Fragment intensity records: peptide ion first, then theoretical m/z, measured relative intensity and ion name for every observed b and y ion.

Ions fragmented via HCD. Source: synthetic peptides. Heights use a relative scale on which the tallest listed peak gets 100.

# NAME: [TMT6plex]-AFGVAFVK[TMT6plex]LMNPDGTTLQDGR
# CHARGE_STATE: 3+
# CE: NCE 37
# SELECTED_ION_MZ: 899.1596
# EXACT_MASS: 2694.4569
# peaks
175.1190|42 [y1]
232.1404|100 [y2]
301.2073|49 [b1]
347.1674|5 [y3]
448.2757|30 [b2]
505.2972|34 [b3]
604.3656|37 [b4]
639.9023|49 [b8 2+]
675.4027|44 [b5]
689.3577|11 [y6]
696.4444|26 [b9 2+]
761.9647|16 [b10 2+]
818.9861|32 [b11 2+]
822.4711|36 [b6]
847.4268|96 [y8]
867.5125|12 [b12 2+]
921.5396|25 [b7]
925.0259|18 [b13 2+]
1059.5065|41 [y10]
1173.5494|16 [y11]
1304.5900|17 [y12]
1417.6740|21 [y13]
END

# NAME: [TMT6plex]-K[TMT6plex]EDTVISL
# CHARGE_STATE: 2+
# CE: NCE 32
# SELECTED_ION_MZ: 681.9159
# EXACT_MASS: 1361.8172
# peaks
132.1019|2 [y1]
219.1339|12 [y2]
332.2180|2 [y3]
466.7763|43 [b4 2+]
516.3105|100 [b5 2+]
572.8525|69 [b6 2+]
587.4281|2 [b1]
616.3685|27 [b7 2+]
831.4976|3 [b3]
932.5453|4 [b4]
1031.6138|8 [b5]
1144.6978|3 [b6]
END

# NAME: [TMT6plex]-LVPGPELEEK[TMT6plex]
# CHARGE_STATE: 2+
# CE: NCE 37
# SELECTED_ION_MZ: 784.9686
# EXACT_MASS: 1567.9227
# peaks
343.2543|100 [b1]
376.2757|18 [y1]
442.3227|81 [b2]
487.2738|5 [y6 2+]
505.3183|17 [y2]
564.3109|13 [y8 2+]
596.3969|4 [b4]
613.8452|3 [y9 2+]
634.3609|15 [y3]
747.4450|13 [y4]
822.4922|3 [b6]
876.4876|2 [y5]
935.5764|1 [b7]
973.5403|13 [y6]
1030.5618|16 [y7]
1064.6189|2 [b8]
1127.6146|97 [y8]
1193.6615|2 [b9]
1226.6830|10 [y9]
END

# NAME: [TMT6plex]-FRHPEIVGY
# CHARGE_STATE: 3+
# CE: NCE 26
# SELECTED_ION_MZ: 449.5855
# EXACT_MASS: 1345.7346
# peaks
182.0812|34 [y1]
239.1026|28 [y2]
335.7030|2 [b3 2+]
338.1711|1 [y3]
448.7506|62 [b5 2+]
505.2927|83 [b6 2+]
533.3397|2 [b2]
554.8269|80 [b7 2+]
583.3376|100 [b8 2+]
670.3986|1 [b3]
896.4940|2 [b5]
1009.5781|3 [b6]
END

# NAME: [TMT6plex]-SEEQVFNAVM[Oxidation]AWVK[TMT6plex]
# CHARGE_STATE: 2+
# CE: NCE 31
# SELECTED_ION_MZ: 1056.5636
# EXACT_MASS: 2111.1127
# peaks
317.2022|10 [b1]
376.2757|100 [y1]
446.2448|25 [b2]
475.3441|53 [y2]
575.2874|37 [b3]
661.4235|43 [y3]
703.3460|62 [b4]
732.4606|33 [y4]
802.4144|80 [b5]
879.4960|26 [y5]
949.4828|39 [b6]
978.5644|15 [y6]
1063.5258|39 [b7]
1134.5629|58 [b8]
1163.6444|18 [y8]
1233.6312|54 [b9]
1310.7129|27 [y9]
1380.6666|12 [b10]
1409.7812|10 [y10]
1451.7039|17 [b11]
1537.8398|10 [y11]
1637.7831|10 [b12]
1666.8824|4 [y12]
1736.8516|15 [b13]
END

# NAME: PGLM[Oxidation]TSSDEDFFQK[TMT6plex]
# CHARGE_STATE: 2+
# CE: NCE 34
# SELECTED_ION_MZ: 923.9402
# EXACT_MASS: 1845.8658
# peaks
155.0815|83 [b2]
268.1656|82 [b3]
376.2757|100 [y1]
415.2010|61 [b4]
504.3343|70 [y2]
516.2487|7 [b5]
603.2807|4 [b6]
651.4027|66 [y3]
690.3127|3 [b7]
716.8433|1 [y10 2+]
798.4711|66 [y4]
805.3397|10 [b8]
846.9031|2 [y12 2+]
913.4981|36 [y5]
934.3823|2 [b9]
1042.5406|30 [y6]
1049.4092|4 [b10]
1157.5676|20 [y7]
1244.5996|32 [y8]
1331.6317|30 [y9]
1432.6793|24 [y10]
1579.7147|1 [y11]
END

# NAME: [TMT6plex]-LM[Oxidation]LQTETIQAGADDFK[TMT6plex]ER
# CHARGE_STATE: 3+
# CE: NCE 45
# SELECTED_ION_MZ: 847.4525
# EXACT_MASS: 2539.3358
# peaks
175.1190|62 [y1]
304.1616|10 [y2]
343.2543|100 [b1]
404.7476|29 [y4 2+]
462.2610|14 [y5 2+]
490.2897|58 [b2]
519.7745|1 [y6 2+]
583.8038|4 [y8 2+]
603.3737|23 [b3]
619.3223|3 [y9 2+]
661.4194|6 [y3]
683.3516|2 [y10 2+]
731.4323|18 [b4]
739.8937|2 [y11 2+]
808.4879|45 [y4]
832.4800|6 [b5]
854.9388|1 [y13 2+]
923.5148|23 [y5]
961.5226|6 [b6]
1038.5417|4 [y6]
1062.5703|5 [b7]
1109.5789|2 [y7]
1166.6003|12 [y8]
1237.6375|13 [y9]
1365.6960|4 [y10]
1478.7800|2 [y11]
1579.8278|1 [y12]
END

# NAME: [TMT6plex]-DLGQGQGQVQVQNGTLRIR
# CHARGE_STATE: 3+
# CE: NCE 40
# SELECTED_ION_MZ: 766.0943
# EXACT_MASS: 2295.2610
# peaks
175.1190|65 [y1]
279.1977|3 [y4 2+]
288.2030|16 [y2]
329.7216|2 [y5 2+]
345.1971|65 [b1]
358.2323|4 [y6 2+]
415.2538|3 [y7 2+]
444.3041|5 [y3]
458.2812|37 [b2]
479.2831|6 [y8 2+]
515.3027|55 [b3]
528.8173|8 [y9 2+]
592.8466|8 [y10 2+]
642.3807|12 [y11 2+]
643.3613|100 [b4]
700.3827|54 [b5]
706.4100|8 [y12 2+]
715.4573|8 [y6]
734.9208|7 [y13 2+]
798.9501|3 [y14 2+]
827.4608|11 [y15 2+]
828.4413|57 [b6]
885.4628|48 [b7]
891.4901|5 [y16 2+]
920.0008|15 [y17 2+]
957.5588|18 [y8]
976.5428|43 [y18 2+]
1005.0399|6 [b17 2+]
1013.5214|70 [b8]
1056.6272|14 [y9]
1061.5819|15 [b18 2+]
1112.5897|19 [b9]
1184.6858|13 [y10]
1240.6483|9 [b10]
1283.7543|5 [y11]
1339.7168|4 [b11]
1468.8342|3 [y13]
END